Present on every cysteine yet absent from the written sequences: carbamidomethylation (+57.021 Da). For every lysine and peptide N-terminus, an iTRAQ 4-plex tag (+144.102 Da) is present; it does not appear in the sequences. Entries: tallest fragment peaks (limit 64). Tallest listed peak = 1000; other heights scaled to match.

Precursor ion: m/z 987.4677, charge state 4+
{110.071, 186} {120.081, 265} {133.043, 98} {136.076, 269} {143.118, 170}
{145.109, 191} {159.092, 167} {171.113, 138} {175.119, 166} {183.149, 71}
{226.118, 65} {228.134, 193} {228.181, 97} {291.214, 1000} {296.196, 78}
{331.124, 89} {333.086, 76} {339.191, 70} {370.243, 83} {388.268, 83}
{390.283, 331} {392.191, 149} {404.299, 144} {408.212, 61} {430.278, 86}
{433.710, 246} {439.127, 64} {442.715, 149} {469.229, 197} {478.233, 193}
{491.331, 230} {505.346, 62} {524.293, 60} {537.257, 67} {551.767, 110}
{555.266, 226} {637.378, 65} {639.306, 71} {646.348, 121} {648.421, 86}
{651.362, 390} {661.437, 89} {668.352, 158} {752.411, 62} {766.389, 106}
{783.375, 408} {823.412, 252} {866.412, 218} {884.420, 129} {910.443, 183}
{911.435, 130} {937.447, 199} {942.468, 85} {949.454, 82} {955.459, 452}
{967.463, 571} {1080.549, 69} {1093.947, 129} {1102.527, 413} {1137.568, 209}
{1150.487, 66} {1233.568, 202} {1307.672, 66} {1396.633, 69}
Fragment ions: imm. H 110.071, imm. F 120.081, imm. C(cam) 133.043, imm. Y 136.076, int LG-CO 143.118, whole tag 145.109, int LG 171.113, int NI 228.134, y1 291.214, int SEN 331.124, int CDG 333.086, b2 339.191, y2 390.283, b6 2+ 392.191, b3-H2O 408.212, b7-H2O 2+ 433.710, int YCD 439.127, b7 2+ 442.715, b8-H2O 2+ 469.229, b8 2+ 478.233, y3 491.331, b4-H2O 537.257, b9 2+ 551.767, b4 555.266, y4 651.362, b5 668.352, y5 766.389, b6 783.375, y6 823.412, b7-H2O 866.412, b7 884.420, y7 910.443, b8-H2O 937.447, y8-H2O 949.454, b8 955.459, y8 967.463, y9 1080.549, b18 2+ 1093.947, b9 1102.527, y10 1137.568, b19 2+ 1150.487, b10 1233.568, y12 1307.672, b11 1396.633
Candidate: GHSELDTAFMYCDGQSENILGGLGLGLGSGDCTVK (confidence 0.99)
Precursor mass error: -0.2 ppm
Matched intensity: 83%
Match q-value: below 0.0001
Protein: Aflatoxin B1 aldehyde reductase member 2 (Akr7a2, Q8CG76)
Protein's organism: Mus musculus

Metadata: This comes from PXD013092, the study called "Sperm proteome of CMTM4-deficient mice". The biological material was derived from Mus musculus. The sample: material: sperm; itraq mix: Cmtm4 knockout and wild type. Cleavage enzyme: trypsin. The instrument used was Q Exactive.